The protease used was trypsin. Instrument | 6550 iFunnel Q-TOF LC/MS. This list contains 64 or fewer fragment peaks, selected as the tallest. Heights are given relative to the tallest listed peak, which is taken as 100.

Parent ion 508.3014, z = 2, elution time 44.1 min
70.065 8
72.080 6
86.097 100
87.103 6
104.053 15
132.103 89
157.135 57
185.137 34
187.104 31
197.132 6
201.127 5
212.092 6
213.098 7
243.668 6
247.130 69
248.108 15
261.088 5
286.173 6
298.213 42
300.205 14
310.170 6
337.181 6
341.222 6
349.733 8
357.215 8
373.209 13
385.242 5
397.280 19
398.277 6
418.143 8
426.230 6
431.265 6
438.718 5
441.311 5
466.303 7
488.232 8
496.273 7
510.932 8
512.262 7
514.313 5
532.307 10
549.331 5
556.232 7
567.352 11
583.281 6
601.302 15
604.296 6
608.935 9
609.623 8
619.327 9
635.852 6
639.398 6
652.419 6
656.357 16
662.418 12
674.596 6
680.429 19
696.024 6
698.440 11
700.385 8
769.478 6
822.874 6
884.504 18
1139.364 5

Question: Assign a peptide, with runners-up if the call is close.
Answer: AILVSTLADL, probability 99%

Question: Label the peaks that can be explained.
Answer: y1 at 132.103, y2 at 247.130, y5 at 532.307, y6 at 619.327, b3 at 298.213, b4 at 397.280, b7 at 698.440, b8 at 769.478, b9 at 884.504, y7-H2O at 700.385, b5-H2O at 466.303, b6-H2O at 567.352, b7-H2O at 680.429, a2 at 157.135, int(TLA) at 286.173, int(STLA) at 373.209, imm(V) at 72.080, imm(L/I) at 86.097

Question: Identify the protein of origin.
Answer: Ornithine carbamoyltransferase, catabolic (arcB, Q88P53), residues 327 to 336.

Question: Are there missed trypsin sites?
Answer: No.

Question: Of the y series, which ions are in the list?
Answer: y1, y2, y5 and y6.